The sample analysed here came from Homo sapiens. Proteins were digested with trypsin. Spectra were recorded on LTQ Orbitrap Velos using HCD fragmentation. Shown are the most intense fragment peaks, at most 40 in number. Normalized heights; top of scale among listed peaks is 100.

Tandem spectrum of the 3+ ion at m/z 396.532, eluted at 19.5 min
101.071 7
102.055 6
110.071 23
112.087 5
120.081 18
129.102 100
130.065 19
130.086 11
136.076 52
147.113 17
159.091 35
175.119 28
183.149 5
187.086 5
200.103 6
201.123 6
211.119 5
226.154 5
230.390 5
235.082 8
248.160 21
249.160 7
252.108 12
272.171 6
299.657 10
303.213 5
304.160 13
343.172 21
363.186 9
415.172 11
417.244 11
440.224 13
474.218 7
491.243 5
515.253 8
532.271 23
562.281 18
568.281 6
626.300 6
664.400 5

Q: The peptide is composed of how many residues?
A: Its length is 10 residues.

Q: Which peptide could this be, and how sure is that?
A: ARDPWAQDTK 99%

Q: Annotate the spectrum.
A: 147.113 y1; 248.160 y2; 363.186 y3; 491.243 y4; 562.281 y5; 343.172 b3; 440.224 b4; 626.300 b5; 129.102 y1-H2O; 130.086 y1-NH3; 474.218 y4-NH3; 211.119 b2-NH3; 101.071 immonium Q; 112.087 immonium R-NH3; 159.091 immonium W